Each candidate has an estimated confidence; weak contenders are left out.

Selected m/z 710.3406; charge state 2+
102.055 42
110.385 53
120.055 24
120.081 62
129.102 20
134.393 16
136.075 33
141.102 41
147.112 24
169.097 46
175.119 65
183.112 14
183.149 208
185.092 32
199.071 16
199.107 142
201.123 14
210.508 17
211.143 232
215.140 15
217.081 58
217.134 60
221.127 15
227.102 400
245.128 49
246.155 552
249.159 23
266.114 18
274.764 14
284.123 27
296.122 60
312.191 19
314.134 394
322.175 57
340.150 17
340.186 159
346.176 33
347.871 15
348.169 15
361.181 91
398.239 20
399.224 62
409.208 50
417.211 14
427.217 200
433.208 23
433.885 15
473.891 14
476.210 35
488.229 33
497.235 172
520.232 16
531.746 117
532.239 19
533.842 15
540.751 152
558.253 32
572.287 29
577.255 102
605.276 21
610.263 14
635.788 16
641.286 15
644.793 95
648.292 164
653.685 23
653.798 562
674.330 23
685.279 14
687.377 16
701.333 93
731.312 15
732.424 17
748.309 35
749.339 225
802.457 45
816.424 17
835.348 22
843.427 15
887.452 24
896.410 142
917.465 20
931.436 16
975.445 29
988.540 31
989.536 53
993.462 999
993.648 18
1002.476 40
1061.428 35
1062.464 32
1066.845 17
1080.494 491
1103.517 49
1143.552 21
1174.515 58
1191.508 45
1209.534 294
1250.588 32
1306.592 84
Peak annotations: 175.119 [y1 +R], 246.155 [y2 +A], 361.181 [y3 +D], 476.210 [y4 +D], 577.255 [y5 +T], 648.292 [y6 +A], 749.339 [y7 +T], 896.410 [y8 +F], 993.462 [y9 +P], 497.235 [y9^2+], 1080.494 [y10 +S], 540.751 [y10^2+], 1209.534 [y11 +E], 605.276 [y11^2+], 1306.592 [y12 +P], 653.798 [y12^2+], 211.143 [b2 +LP], 340.186 [b3 +E], 427.217 [b4 +S], 843.427 [b8], 1174.515 [b11 +TDD], 975.445 [y9-H2O], 488.229 [y9-H2O^2+], 531.746 [y10-H2O^2+], 532.239 [y10-NH3^2+], 644.793 [y12-H2O^2+], 322.175 [b3-H2O], 409.208 [b4-H2O], 183.149 [a2], 312.191 [a3], 399.224 [a4], 701.333 [prec-H2O^2+], 185.092 [internal SP], 199.071 [internal ES-H2O], 199.107 [internal PE-CO], 217.081 [internal ES], 217.134 [internal PF-CO], 227.102 [internal PE], 245.128 [internal PF], 296.122 [internal PES-H2O], 314.134 [internal PES], 346.176 [internal PFT], 417.211 [internal PFTA], 433.208 [internal SPFT], 558.253 [internal PESPF], 102.055 [imm. E], 120.081 [imm. F]
Candidates, best first:
1. LPESPFTATDDAR | 0.99
PTMs: none
Calculated monoisotopic mass: 1418.6678 Da
Precursor mass error: -0.8 ppm
Cleavages seen: 12 of 12
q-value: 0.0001
Source protein: VOC domain-containing protein (AXG93_1748s1180, A0A176VKE7)
Location: 68-80

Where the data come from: Sampled organism(s): Marchantia polymorpha. Sample conditions: run type: fraction series; material: thallus with rhizoids; pooled conditions: Tak-1, Tak-2, Mpfer-1, Mpmri-1; extract: strong cation exchange fractionation; fraction: SCX fraction 5. The proteins were cleaved with trypsin. Instrument: Q Exactive Plus, HCD.